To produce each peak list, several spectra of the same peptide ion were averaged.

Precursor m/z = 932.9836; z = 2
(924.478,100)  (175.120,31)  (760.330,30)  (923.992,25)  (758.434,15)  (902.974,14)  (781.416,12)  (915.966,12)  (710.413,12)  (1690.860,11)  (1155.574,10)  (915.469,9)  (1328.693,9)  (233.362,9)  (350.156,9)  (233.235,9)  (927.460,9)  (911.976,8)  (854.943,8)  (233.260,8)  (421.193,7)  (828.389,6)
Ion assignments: 175.120 [y1], 710.413 [y5], 350.156 [b3], 421.193 [b4], 828.389 [b8], 927.460 [b9], 1155.574 [b11], 781.416 [b14++], 1690.860 [b15], 1328.693 [y11-NH3], 923.992 [precursor-H2O++], 924.478 [precursor-NH3++]
Peptide: MFAAVGNHVVELHRER
Confidence: 0.90
Mods: none | Formula: C81H129N27O22S | Calculated monoisotopic mass: 1863.9526 Da | Matched intensity: 67% | Order not shown by the fragments: M1-A3, V5-H8, V10-E11, L12-R14

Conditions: Taxon: Escherichia coli. Method used for fragmentation: HCD.